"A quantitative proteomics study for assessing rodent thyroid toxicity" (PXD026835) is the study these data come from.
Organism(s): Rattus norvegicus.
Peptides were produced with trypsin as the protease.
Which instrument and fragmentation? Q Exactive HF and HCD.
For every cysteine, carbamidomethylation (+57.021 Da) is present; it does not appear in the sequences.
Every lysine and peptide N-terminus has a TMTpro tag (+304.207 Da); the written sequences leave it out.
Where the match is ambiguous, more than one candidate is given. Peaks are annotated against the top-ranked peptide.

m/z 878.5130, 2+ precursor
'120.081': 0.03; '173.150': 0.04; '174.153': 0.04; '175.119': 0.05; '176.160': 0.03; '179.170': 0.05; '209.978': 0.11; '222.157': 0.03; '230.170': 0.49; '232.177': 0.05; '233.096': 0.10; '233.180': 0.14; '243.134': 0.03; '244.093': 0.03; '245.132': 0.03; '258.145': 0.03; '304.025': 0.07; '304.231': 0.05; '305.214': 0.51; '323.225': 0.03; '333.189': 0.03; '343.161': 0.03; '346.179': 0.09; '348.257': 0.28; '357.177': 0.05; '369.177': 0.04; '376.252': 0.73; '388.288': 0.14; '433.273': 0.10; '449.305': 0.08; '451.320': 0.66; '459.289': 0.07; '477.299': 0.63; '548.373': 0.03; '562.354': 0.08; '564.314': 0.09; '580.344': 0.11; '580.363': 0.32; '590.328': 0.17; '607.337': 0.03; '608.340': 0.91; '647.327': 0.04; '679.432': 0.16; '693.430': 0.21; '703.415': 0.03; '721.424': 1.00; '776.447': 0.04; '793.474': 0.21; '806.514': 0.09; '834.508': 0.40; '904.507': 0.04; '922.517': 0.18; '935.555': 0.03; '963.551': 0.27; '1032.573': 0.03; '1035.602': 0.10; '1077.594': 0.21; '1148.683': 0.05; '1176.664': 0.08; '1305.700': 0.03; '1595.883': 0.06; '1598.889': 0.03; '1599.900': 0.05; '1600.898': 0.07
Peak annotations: 451.32 -> y(1) +K | 580.36 -> y(2) +E | 679.43 -> y(3) +V | 793.47 -> y(4) +N | 922.52 -> y(5) +E | 1035.60 -> y(6) +I | 1148.68 -> y(7) +L | 376.25 -> b(1) +A | 477.30 -> b(2) +T | 608.34 -> b(3) +M | 721.42 -> b(4) +L | 834.51 -> b(5) +I | 963.55 -> b(6) +E | 1077.59 -> b(7) +N | 1176.66 -> b(8) +V | 1305.70 -> b(9) +E | 562.35 -> y(2)-H2O | 776.45 -> y(4)-NH3 | 904.51 -> y(5)-H2O | 459.29 -> b(2)-H2O | 590.33 -> b(3)-H2O | 703.42 -> b(4)-H2O | 348.26 -> a(1) | 449.31 -> a(2) | 580.34 -> a(3) | 693.43 -> a(4) | 806.51 -> a(5) | 935.56 -> a(6) | 233.10 -> internal TM | 243.13 -> internal IE | 244.09 -> internal EN | 245.13 -> internal ML | 343.16 -> internal ENV | 346.18 -> internal TML | 357.18 -> internal IEN | 305.21 -> tag ion
Likeliest peptide: ATMLIENVEK
Conf.: confident, 99%
Elemental formula: C65[13C]14H136N14[15N]4O23S | Intensity explained: 80% | Bonds covered: 9 of 9 | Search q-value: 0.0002 | Protein: Long-chain-fatty-acid--CoA ligase 5 (Acsl5, O88813) | Organism: Rattus norvegicus | Residues whose order the peaks leave open: none